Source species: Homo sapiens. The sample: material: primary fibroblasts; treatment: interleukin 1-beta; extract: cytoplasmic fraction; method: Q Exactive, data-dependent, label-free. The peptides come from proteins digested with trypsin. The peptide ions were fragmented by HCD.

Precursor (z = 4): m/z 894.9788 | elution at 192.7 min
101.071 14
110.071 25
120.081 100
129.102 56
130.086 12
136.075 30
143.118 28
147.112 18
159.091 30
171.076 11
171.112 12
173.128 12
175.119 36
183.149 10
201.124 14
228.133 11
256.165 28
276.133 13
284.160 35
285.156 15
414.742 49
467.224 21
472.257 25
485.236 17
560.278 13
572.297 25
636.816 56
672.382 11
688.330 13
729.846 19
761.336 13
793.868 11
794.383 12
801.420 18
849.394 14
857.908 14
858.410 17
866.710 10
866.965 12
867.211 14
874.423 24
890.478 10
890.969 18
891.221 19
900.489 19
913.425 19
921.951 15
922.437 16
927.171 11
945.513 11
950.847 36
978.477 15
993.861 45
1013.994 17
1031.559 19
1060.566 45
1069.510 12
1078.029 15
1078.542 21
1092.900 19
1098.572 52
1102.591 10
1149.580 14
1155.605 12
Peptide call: [+42.0106]-AGLNSLEAVKRKIQALQQQADEAEDRAQGLQR (confidence 0.99)
Molecular formula: C149H254N50O52
Theoretical neutral mass: 3575.8768 Da
Mass error: +2.6 ppm
Explained intensity: 61%
Protein match: Tropomyosin alpha-4 chain (TPM4, P67936)
Position in protein: 2-33
Species: Homo sapiens
Order not fixed by the main ion series: V9-I13, A20-D21, A23-E24, A27-Q31
Annotation: 175.119 -> y1, 672.382 -> y6, 414.742 -> y7++, 472.257 -> y8++, 572.297 -> y10++, 636.816 -> y11++, 729.846 -> y13++, 793.868 -> y14++, 857.908 -> y15++, 921.951 -> y16++, 978.477 -> y17++, 1013.994 -> y18++, 1078.029 -> y19++, 927.171 -> y24+++, 950.847 -> y25+++, 993.861 -> y26+++, 1031.559 -> y27+++, 1060.566 -> y28+++, 1098.572 -> y29+++, 866.710 -> y31++++, 171.076 -> b2, 284.160 -> b3, 485.236 -> b5, 849.394 -> y15-NH3++, 913.425 -> y16-NH3++, 1069.510 -> y19-NH3++, 467.224 -> b5-H2O, 256.165 -> a3, 890.478 -> precursor-H2O++++, 143.118 -> internal-GL-CO, 171.112 -> internal-GL, 173.128 -> internal-SL-CO, 201.124 -> internal-SL, 228.133 -> internal-LN, 285.156 -> internal-GLN, 101.071 -> imm Q, 858.410 -> y15++ M+1, 866.965 -> y31++++ M+1, 867.211 -> y31++++ M+2